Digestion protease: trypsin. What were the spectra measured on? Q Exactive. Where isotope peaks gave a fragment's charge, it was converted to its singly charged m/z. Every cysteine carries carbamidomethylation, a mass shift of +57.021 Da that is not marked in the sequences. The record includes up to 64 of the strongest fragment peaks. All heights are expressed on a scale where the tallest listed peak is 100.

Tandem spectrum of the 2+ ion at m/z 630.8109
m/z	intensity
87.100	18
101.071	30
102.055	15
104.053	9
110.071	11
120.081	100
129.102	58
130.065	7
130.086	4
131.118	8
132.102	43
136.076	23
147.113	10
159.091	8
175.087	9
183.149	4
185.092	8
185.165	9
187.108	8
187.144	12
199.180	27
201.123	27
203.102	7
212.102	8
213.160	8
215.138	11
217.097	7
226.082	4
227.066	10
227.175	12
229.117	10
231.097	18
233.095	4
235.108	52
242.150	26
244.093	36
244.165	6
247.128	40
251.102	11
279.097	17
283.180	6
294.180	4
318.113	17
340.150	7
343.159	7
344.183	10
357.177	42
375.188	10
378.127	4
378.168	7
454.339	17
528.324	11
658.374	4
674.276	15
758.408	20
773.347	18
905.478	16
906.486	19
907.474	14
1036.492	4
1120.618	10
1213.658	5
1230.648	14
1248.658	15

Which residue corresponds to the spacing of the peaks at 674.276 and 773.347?
A gap of 99.071 fits valine (V), residue mass 99.068.

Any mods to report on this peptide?
Modifications to report: none.

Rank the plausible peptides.
  MEGLQDVIQDI (99%)

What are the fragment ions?
101.071 (imm Q), 102.055 (imm E), 104.053 (imm M), 132.102 (y1), 229.117 (y2-18), 233.095 (a2), 247.128 (y2), 318.113 (b3), 343.159 (int. QDV), 357.177 (y3-18), 375.188 (y3), 674.276 (b6), 773.347 (b7)

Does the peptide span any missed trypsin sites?
No missed cleavages.

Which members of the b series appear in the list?
b3, b6 and b7.

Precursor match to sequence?
The calculated m/z is 630.8107, so the error is +0.4 ppm.

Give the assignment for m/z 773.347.
What appears at m/z 773.347 is b7, namely the first 7 residues (MEGLQDV), charge 1+.